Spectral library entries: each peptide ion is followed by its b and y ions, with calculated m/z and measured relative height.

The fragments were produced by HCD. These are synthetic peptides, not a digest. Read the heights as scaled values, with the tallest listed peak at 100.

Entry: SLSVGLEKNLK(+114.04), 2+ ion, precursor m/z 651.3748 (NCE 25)
201.1234 ... 29 b(2)
261.1557 ... 44 y(1)
288.1554 ... 28 b(3)
374.2398 ... 9 y(2)
387.2238 ... 5 b(4)
429.7558 ... 1 y(6)++
444.2453 ... 5 b(5)
458.2665 ... 8 y(7)++
488.2827 ... 7 y(3)
507.8008 ... 16 y(8)++
521.3006 ... 3 b(10)++
551.3168 ... 57 y(9)++
557.3293 ... 4 b(6)
607.8588 ... 3 y(10)++
616.3777 ... 17 y(4)
686.3719 ... 3 b(7)
745.4203 ... 33 y(5)
814.4669 ... 2 b(8)
858.5043 ... 21 y(6)
915.5258 ... 100 y(7)
928.5098 ... 7 b(9)
1014.5942 ... 20 y(8)
1041.5939 ... 29 b(10)
1101.6262 ... 33 y(9)

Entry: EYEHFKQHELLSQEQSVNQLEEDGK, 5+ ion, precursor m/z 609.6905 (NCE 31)
147.1128 ... 19 y(1)
204.1343 ... 39 y(2)
319.1612 ... 27 y(3)
409.6982 ... 4 y(7)++
448.2038 ... 30 y(4)
466.7196 ... 3 y(8)++
550.2514 ... 4 b(8)++
557.2705 ... 6 b(13)+++
577.2464 ... 100 y(5)
600.2847 ... 13 b(14)+++
642.9709 ... 8 b(15)+++
671.3148 ... 19 b(10)++
671.9816 ... 5 b(16)+++
690.3304 ... 54 y(6)
727.8568 ... 30 b(11)++
737.6890 ... 3 y(19)+++
752.3497 ... 4 y(13)++
771.3728 ... 27 b(12)++
780.3873 ... 18 y(20)+++
818.3890 ... 16 y(7)
829.4101 ... 9 y(21)+++
834.3781 ... 6 b(6)
835.4021 ... 29 b(13)++
899.9234 ... 26 b(14)++
932.4319 ... 32 y(8)
963.9527 ... 9 b(15)++
1007.4687 ... 10 b(16)++
1031.5004 ... 5 y(9)
1118.5323 ... 6 y(10)

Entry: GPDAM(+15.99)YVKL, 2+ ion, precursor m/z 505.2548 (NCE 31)
132.1019 ... 15 y(1)
155.0815 ... 37 b(2)
260.1969 ... 100 y(2)
270.1085 ... 52 b(3)
341.1456 ... 12 b(4)
359.2653 ... 15 y(3)
439.7075 ... 2 b(8)++
476.7440 ... 59 y(8)++
488.1810 ... 14 b(5)
522.3286 ... 19 y(4)
651.2443 ... 16 b(6)
669.3640 ... 23 y(5)
740.4011 ... 32 y(6)
750.3127 ... 29 b(7)
855.4280 ... 67 y(7)
878.4077 ... 2 b(8)

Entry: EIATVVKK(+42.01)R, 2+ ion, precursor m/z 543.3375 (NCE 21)
175.1190 ... 11 y(1)
243.1339 ... 27 b(2)
314.1711 ... 16 b(3)
345.2245 ... 18 y(2)
386.7556 ... 30 y(6)++
415.2187 ... 17 b(4)
422.2742 ... 100 y(7)++
473.3195 ... 29 y(3)
478.8162 ... 37 y(8)++
572.3879 ... 60 y(4)
613.3555 ... 6 b(6)
671.4563 ... 44 y(5)
772.5040 ... 39 y(6)
843.5411 ... 63 y(7)
911.5560 ... 5 b(8)

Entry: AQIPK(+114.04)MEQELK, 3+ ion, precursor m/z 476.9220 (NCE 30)
147.1128 ... 11 y(1)
200.1030 ... 53 b(2)
260.1969 ... 11 y(2)
313.1870 ... 5 b(3)
389.2395 ... 2 y(3)
510.2632 ... 3 y(7)++
517.2980 ... 4 y(4)
558.7896 ... 100 y(8)++
615.3315 ... 17 y(9)++
646.3406 ... 9 y(5)
777.3811 ... 12 y(6)
1019.5190 ... 4 y(7)
1116.5718 ... 3 y(8)

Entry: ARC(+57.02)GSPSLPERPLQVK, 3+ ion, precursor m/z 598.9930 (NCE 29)
147.1128 ... 46 y(1)
244.1656 ... 9 y(4)++
246.1812 ... 20 y(2)
315.1448 ... 4 b(6)++
358.6609 ... 11 b(7)++
370.7425 ... 5 y(6)++
415.2029 ... 5 b(8)++
483.7902 ... 46 y(8)++
532.2296 ... 11 b(5)
540.3322 ... 7 y(9)++
584.3766 ... 5 y(5)
606.3011 ... 19 b(11)++
632.3746 ... 6 y(11)++
704.4014 ... 6 y(13)++
711.3695 ... 22 b(13)++
716.3145 ... 40 b(7)
775.3988 ... 100 b(14)++
784.4167 ... 12 y(14)++
824.9330 ... 64 b(15)++
829.3985 ... 31 b(8)
869.5203 ... 4 y(7)
966.5731 ... 46 y(8)

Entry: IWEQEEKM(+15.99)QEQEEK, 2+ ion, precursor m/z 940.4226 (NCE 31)
147.1128 ... 24 y(1)
276.1554 ... 44 y(2)
300.1707 ... 100 b(2)
405.1980 ... 27 y(3)
429.2133 ... 44 b(3)
533.2566 ... 32 y(4)
557.2719 ... 12 b(4)
662.2991 ... 29 y(5)
686.3144 ... 24 b(5)
726.3196 ... 24 y(11)++
790.3577 ... 27 y(6)
790.8409 ... 51 y(12)++
815.3570 ... 15 b(6)
883.8806 ... 44 y(13)++
937.3931 ... 34 y(7)
943.4520 ... 10 b(7)
1065.4882 ... 27 y(8)
1194.5306 ... 27 y(9)
1218.5459 ... 7 b(9)
1323.5732 ... 32 y(10)
1347.5885 ... 10 b(10)
1451.6318 ... 10 y(11)
1475.6471 ... 10 b(11)
1580.6744 ... 17 y(12)
1604.6897 ... 7 b(12)